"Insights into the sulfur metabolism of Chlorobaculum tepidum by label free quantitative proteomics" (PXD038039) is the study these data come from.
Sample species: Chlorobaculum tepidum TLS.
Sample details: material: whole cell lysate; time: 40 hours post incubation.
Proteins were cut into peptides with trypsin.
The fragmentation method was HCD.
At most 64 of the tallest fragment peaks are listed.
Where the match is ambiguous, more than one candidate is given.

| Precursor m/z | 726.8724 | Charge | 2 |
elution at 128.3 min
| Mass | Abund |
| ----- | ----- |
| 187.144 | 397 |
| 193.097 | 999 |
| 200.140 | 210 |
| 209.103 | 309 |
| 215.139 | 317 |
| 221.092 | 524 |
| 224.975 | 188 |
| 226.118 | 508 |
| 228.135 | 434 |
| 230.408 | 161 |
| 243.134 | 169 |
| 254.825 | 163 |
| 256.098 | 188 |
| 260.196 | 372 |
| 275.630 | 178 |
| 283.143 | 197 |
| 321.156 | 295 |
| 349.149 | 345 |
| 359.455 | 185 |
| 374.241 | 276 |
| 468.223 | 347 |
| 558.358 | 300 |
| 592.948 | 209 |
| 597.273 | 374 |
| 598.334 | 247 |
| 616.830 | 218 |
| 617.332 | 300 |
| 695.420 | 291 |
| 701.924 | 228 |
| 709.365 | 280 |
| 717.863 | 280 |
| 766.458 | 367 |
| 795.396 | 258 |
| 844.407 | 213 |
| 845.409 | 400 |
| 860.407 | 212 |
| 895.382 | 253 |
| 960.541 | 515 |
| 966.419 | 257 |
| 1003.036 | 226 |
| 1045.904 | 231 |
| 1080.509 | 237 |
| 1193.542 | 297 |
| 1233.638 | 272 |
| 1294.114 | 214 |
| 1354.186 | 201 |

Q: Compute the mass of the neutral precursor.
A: 1451.730 Da, from (m/z − 1.00728) × 2.

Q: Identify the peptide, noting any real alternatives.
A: GYGSQGHAHALNLK
Estimated probability: 99%
Alternatives: none in contention

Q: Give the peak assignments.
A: a2 = 193.097, b2 = 221.092, y2 = 260.196, y3 = 374.241, y5 = 558.358, b12²⁺ = 597.273, y12²⁺ = 616.830, y12²⁺ isotope = 617.332, y6 = 695.420, precursor-H2O²⁺ = 717.863, y7 = 766.458, b9 = 895.382, y9 = 960.541, b10 = 966.419, b12 = 1193.542

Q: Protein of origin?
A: Ketol-acid reductoisomerase (NADP(+)) (ilvC, Q8KER7), residues 23 to 36.

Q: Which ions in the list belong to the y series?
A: y2, y3, y5, y6, y7, y9 and y12.